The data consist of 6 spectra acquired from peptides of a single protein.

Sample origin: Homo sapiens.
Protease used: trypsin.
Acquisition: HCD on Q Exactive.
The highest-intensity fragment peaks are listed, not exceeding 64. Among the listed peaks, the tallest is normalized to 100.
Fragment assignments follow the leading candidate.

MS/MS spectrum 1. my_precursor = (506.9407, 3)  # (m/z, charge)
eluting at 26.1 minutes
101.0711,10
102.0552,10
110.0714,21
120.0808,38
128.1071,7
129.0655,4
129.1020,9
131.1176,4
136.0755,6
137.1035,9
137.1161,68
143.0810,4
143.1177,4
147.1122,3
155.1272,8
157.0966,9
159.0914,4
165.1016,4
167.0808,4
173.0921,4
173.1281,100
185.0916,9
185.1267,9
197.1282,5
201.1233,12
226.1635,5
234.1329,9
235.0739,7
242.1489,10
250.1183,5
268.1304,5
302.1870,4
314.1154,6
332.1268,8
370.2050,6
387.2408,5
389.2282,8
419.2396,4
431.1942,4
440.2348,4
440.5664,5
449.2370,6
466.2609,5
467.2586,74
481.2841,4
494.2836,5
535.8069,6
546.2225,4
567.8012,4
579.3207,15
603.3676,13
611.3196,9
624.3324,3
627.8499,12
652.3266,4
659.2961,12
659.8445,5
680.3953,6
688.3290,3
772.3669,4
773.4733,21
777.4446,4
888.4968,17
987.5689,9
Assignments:
- y1, 185.1267
- y2^2, 157.0966
- y3, 370.2050
- y4, 467.2586
- y4^2, 234.1329
- y5, 603.3676
- y5^2, 302.1870
- y7, 773.4733
- y7^2, 387.2408
- y8, 888.4968
- y9, 987.5689
- y9^2, 494.2836
- y10^2, 567.8012
- y11^2, 611.3196
- y12^2, 659.8445
- y12^3, 440.2348
- b2, 201.1233
- y10-CH4SO^2, 535.8069
- y11-CH4SO^2, 579.3207
- y12-CH4SO^2, 627.8499
- a2, 173.1281
- internal PS-H2O, 167.0808
- internal PS, 185.0916
- internal SM[Oxidation], 235.0739
- internal PSM[Oxidation]-H2O, 314.1154
- internal PSM[Oxidation], 332.1268
- internal PSM[Oxidation]V, 431.1942
- internal PSM[Oxidation]VD, 546.2225
- Q immonium, 101.0711
- y12^3 M+1, 440.5664
First choice: SIPSM[Oxidation]VDGLK[Label:13C(6)15N(2)]PGQR[Label:13C(6)15N(4)] (0.99)

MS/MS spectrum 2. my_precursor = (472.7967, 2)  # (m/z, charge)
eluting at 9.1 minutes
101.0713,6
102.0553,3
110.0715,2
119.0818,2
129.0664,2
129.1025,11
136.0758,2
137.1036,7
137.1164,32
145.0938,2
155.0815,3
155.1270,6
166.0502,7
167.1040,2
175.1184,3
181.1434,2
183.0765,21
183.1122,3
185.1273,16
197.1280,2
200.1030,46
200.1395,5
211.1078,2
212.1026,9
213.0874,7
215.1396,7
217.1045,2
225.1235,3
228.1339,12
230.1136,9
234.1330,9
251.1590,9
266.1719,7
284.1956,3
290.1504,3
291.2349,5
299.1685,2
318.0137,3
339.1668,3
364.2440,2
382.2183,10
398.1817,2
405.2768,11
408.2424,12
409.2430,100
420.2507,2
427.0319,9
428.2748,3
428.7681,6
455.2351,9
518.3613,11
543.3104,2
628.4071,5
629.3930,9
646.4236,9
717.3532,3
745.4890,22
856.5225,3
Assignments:
- y1, 155.1270
- y2, 291.2349
- y3, 405.2768
- y4, 518.3613
- y5, 646.4236
- y6, 745.4890
- b2, 200.1030
- b3, 299.1685
- y1-H2O, 137.1164
- y5-NH3, 629.3930
- y7-NH3, 856.5225
- y7-NH3^2, 428.7681
- b2-NH3, 183.0765
- internal LNK[Label:13C(6)15N(2)], 364.2440
- Q immonium, 101.0713
First choice: AQVQLNK[Label:13C(6)15N(2)]K[Label:13C(6)15N(2)] (0.99)

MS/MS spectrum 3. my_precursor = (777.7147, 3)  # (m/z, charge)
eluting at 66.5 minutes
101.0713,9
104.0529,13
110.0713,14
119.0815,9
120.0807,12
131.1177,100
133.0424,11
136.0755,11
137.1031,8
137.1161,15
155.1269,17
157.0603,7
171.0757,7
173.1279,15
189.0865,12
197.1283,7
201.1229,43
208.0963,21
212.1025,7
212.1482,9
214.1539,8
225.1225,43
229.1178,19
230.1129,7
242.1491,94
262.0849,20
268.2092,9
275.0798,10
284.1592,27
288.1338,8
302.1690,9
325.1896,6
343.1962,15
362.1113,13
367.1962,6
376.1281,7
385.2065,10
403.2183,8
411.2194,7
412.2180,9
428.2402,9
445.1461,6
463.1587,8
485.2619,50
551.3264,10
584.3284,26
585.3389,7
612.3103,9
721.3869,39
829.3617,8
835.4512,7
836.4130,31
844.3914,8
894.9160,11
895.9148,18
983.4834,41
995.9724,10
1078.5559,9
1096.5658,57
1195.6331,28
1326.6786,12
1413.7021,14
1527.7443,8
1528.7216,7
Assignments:
- y1, 155.1269
- y2, 268.2092
- y3, 428.2402
- y4, 485.2619
- y5, 584.3284
- y6, 721.3869
- y7, 836.4130
- y8, 983.4834
- y9, 1096.5658
- y10, 1195.6331
- y11, 1326.6786
- y12, 1413.7021
- y13, 1527.7443
- y14^2, 844.3914
- y15^2, 894.9160
- b2, 242.1491
- b3, 343.1962
- y1-H2O, 137.1161
- y9-H2O, 1078.5559
- b2-NH3, 225.1225
- b3-H2O, 325.1896
- b4-H2O, 412.2180
- a2, 214.1539
- internal TS-H2O, 171.0757
- internal SL-CO, 173.1279
- internal TS, 189.0865
- internal SL, 201.1229
- internal QT-H2O, 212.1025
- internal QT, 230.1129
- internal TC[Carbamidomethyl], 262.0849
- internal C[Carbamidomethyl]N, 275.0798
- internal TSL-H2O, 284.1592
- internal TSL, 302.1690
- internal C[Carbamidomethyl]NS, 362.1113
- internal TC[Carbamidomethyl]N, 376.1281
- internal TSLT, 403.2183
- internal TC[Carbamidomethyl]NS, 463.1587
- Q immonium, 101.0713
- M immonium, 104.0529
- H immonium, 110.0713
- F immonium, 120.0807
- C(cam) immonium, 133.0424
First choice: LQTSLTC[Carbamidomethyl]NSMVLFDHVGC[Carbamidomethyl]LK[Label:13C(6)15N(2)] (0.99)

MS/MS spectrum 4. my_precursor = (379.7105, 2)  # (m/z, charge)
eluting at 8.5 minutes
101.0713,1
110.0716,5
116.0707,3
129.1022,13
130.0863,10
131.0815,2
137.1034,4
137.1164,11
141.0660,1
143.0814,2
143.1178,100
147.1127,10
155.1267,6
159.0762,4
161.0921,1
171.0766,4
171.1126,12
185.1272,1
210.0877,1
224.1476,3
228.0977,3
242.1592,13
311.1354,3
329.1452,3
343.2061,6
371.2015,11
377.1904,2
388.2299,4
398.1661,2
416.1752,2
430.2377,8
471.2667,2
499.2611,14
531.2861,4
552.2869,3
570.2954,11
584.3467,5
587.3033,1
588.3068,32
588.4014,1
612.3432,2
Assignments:
- y1, 155.1267
- y2, 242.1592
- y3, 343.2061
- y4, 430.2377
- y5, 531.2861
- y6, 588.3068
- b2, 171.1126
- y1-H2O, 137.1164
- y2-H2O, 224.1476
- y6-H2O, 570.2954
- a2, 143.1178
- internal GT-CO, 131.0815
- internal GT-H2O, 141.0660
- internal GT, 159.0762
First choice: GLGTSTSK[Label:13C(6)15N(2)] (0.99)

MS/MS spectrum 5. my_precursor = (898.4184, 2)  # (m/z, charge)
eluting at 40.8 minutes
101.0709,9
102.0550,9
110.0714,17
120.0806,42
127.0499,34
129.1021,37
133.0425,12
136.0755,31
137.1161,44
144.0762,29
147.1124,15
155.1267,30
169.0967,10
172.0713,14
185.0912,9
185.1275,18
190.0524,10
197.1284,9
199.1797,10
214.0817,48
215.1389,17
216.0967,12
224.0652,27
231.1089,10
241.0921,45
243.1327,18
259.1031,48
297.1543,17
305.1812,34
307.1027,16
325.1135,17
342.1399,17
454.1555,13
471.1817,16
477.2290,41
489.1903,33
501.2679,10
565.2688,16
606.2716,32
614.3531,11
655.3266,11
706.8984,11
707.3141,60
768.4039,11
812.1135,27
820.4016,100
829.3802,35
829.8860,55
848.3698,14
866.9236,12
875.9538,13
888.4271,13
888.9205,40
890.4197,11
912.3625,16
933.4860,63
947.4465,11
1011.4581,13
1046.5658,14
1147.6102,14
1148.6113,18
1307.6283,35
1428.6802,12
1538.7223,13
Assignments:
- y1, 147.1124
- y3, 305.1812
- y5, 477.2290
- y6, 606.2716
- y7, 707.3141
- y8, 820.4016
- y9, 933.4860
- y10, 1046.5658
- y11, 1147.6102
- b1, 172.0713
- b2, 259.1031
- b4, 489.1903
- y1-H2O, 129.1021
- b2-H2O, 241.0921
- b3-H2O, 342.1399
- b4-H2O, 471.1817
- a1, 144.0762
- a2, 231.1089
- internal TL-H2O, 197.1284
- internal TL, 215.1389
- E immonium, 102.0550
- C(cam) immonium, 133.0425
- y11 M+1, 1148.6113
First choice: [Carbamidomethyl]-NSTEC[Carbamidomethyl]TLILTEGDSAK (0.85)

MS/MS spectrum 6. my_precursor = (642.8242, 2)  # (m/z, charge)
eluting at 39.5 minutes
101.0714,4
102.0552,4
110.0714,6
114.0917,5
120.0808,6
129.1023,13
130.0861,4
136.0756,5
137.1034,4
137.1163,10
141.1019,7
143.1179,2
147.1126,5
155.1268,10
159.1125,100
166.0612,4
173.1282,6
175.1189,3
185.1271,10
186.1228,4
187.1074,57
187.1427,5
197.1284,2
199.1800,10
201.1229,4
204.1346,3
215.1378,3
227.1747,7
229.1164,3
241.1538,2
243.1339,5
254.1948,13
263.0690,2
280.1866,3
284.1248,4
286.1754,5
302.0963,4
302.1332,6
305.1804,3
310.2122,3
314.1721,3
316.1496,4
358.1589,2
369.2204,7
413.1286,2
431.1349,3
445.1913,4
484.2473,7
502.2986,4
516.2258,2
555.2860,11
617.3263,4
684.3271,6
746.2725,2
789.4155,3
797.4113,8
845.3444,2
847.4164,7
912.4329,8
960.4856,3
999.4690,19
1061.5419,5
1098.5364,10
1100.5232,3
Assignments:
- y1, 155.1268
- y2, 254.1948
- y3, 369.2204
- y4, 484.2473
- y5, 555.2860
- y6, 684.3271
- y7, 797.4113
- y8, 912.4329
- y9, 999.4690
- y10, 1098.5364
- b2, 187.1074
- b3, 286.1754
- y1-H2O, 137.1163
- a2, 159.1125
- internal DL-CO, 201.1229
- internal LE-CO, 215.1378
- internal DL, 229.1164
- internal LE, 243.1339
- internal VSD-H2O, 284.1248
- internal ADD, 302.0963
- internal VSD, 302.1332
- internal LEA, 314.1721
- internal SDL, 316.1496
- internal DLE, 358.1589
- internal SDLE, 445.1913
- E immonium, 102.0552
First choice: SVVSDLEADDVK[Label:13C(6)15N(2)] (0.99)

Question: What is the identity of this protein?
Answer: DNA topoisomerase 2-alpha (TOP2A, P11388).